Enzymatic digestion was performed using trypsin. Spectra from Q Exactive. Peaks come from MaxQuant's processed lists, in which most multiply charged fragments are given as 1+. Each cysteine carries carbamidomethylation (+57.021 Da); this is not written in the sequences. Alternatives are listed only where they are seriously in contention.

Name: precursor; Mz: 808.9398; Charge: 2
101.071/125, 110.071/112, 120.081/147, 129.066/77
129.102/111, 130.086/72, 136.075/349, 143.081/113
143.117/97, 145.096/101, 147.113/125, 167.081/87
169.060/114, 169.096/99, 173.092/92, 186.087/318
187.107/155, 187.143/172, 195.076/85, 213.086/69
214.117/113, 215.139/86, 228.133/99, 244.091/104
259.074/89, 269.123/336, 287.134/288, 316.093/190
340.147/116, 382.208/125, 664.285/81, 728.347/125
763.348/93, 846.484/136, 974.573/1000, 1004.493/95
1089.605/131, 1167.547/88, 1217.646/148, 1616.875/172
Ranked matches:
1) GQTLQDPFLNSLRK: 0.90
PTMs: none; Elemental formula: C71H117N21O22; Calculated monoisotopic mass: 1615.8682 Da; Cleavages seen: 6 of 13; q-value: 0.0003; Neutral mass: 1615.865 Da; Order not fixed by the main ion series: G1-Q2, P7-R13
Identified fragments:
- y8, 974.573
- b3-H2O, 269.123
- b2, 186.087
- b3, 287.134
- internal TL-CO, 187.143
- parent, 1616.875
- y10, 1217.646
- imm F, 120.081
- y9, 1089.605
- b4-H2O, 382.208
- y1, 147.113
- imm Q, 101.071
- b2-NH3, 169.060
- y1-H2O, 129.102
- internal QD, 244.091
- internal LN, 228.133
- internal TL, 215.139
- y1-NH3, 130.086
- internal DP, 213.086